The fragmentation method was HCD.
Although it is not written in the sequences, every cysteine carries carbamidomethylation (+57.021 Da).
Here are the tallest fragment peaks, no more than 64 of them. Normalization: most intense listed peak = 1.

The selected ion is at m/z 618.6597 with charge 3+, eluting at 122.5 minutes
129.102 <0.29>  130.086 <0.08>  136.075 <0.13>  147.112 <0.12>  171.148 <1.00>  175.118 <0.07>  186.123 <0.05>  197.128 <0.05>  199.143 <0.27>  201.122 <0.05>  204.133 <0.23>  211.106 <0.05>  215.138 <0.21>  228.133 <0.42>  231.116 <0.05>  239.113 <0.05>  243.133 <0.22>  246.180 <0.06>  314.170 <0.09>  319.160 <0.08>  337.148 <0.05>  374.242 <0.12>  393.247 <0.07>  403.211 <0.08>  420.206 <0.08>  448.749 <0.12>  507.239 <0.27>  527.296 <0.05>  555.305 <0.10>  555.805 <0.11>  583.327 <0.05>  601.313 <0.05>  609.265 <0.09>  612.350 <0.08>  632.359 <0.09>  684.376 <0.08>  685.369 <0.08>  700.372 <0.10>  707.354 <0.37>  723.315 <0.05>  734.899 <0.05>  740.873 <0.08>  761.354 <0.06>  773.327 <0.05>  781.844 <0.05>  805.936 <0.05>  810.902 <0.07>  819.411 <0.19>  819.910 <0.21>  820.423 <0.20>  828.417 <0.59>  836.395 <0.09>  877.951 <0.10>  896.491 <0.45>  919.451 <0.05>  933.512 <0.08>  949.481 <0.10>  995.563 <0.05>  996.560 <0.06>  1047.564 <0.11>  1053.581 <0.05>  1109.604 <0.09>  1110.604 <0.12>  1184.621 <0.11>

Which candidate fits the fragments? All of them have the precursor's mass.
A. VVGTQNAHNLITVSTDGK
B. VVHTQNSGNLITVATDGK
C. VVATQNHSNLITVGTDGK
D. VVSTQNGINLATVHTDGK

Answer: A

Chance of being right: 99%
Peak labels: 129.102 [y1-H2O+] | 130.086 [y1-NH3+] | 147.112 [y1+] | 171.148 [a2+] | 186.123 [y2-H2O+] | 197.128 [internal-IT-H2O] | 199.143 [b2+] | 201.122 [internal-TV] | 204.133 [y2+] | 215.138 [internal-IT] | 228.133 [internal-NL] | 319.160 [y3+] | 420.206 [y4+] | 507.239 [y5+] | 707.354 [y7+] | 740.873 [y14-NH3++] | 819.411 [y16-H2O++] | 819.910 [y16-NH3++] | 828.417 [y16++] | 877.951 [y17++] | 1047.564 [y10+] | 1184.621 [y11+]